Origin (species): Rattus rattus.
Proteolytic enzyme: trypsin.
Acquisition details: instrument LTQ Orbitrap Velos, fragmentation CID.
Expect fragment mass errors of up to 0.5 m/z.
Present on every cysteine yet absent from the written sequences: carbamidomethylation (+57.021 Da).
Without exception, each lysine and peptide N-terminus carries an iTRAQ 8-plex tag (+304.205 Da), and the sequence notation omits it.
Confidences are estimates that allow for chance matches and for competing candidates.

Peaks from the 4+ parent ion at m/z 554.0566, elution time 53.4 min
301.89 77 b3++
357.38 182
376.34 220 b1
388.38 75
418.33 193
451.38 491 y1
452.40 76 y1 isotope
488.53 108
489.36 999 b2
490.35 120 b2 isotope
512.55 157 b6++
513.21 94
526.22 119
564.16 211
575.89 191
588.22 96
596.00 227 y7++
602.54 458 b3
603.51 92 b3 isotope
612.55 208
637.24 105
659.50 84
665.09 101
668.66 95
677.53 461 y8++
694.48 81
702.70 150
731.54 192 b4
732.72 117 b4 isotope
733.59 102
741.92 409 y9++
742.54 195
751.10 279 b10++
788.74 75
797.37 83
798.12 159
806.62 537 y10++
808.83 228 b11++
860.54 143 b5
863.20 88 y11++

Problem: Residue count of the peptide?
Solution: Residue count: 13.

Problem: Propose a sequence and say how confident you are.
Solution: AIIEEYLHLNDM[Oxidation]K 99%

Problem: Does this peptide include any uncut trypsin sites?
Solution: No missed sites.

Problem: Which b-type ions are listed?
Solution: b1, b2, b3, b4, b5, b6, b10 and b11.